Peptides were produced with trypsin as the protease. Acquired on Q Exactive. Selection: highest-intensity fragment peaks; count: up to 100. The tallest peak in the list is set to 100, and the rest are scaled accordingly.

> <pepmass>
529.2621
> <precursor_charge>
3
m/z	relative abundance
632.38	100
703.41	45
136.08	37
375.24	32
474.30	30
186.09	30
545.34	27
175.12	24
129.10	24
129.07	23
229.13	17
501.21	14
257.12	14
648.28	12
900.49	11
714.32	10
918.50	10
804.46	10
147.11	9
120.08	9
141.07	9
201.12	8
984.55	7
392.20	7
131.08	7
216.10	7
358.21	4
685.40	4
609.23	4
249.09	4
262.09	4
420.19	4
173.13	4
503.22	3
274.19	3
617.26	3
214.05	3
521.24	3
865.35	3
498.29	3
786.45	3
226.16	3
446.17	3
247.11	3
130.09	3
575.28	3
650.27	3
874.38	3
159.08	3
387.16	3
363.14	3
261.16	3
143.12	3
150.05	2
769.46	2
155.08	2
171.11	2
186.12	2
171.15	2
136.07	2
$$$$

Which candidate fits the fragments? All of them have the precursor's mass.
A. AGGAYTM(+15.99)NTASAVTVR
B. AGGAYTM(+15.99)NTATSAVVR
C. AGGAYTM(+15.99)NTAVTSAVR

A, AGGAYTM(+15.99)NTASAVTVR. Per candidate, the matched b and y ions number 14 for A, 11 for B and 11 for C.

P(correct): 99%
Peak annotations:
m/z 632.38: y6
m/z 703.41: y7
m/z 136.08: imm(Y)
m/z 375.24: y3
m/z 474.30: y4
m/z 186.09: b3
m/z 545.34: y5
m/z 175.12: y1
m/z 129.07: b2
m/z 229.13: a4
m/z 257.12: b4
m/z 900.49: y9-H2O
m/z 918.50: y9
m/z 804.46: y8
m/z 141.07: int AS-H2O
m/z 201.12: int VT
m/z 392.20: a5
m/z 131.08: int AS-CO
m/z 216.10: int NT
m/z 358.21: y3-NH3
m/z 685.40: y7-H2O
m/z 249.09: int TM(+15.99)
m/z 262.09: int M(+15.99)N
m/z 420.19: b5
m/z 173.13: int VT-CO
m/z 503.22: b6-H2O
m/z 274.19: y2
m/z 521.24: b6
m/z 865.35: b9-H2O
m/z 786.45: y8-H2O
m/z 575.28: y11-NH3^2
m/z 650.27: b7-H2O
m/z 159.08: int AS
m/z 363.14: int TM(+15.99)N
m/z 143.12: int AV-CO
m/z 171.11: int AV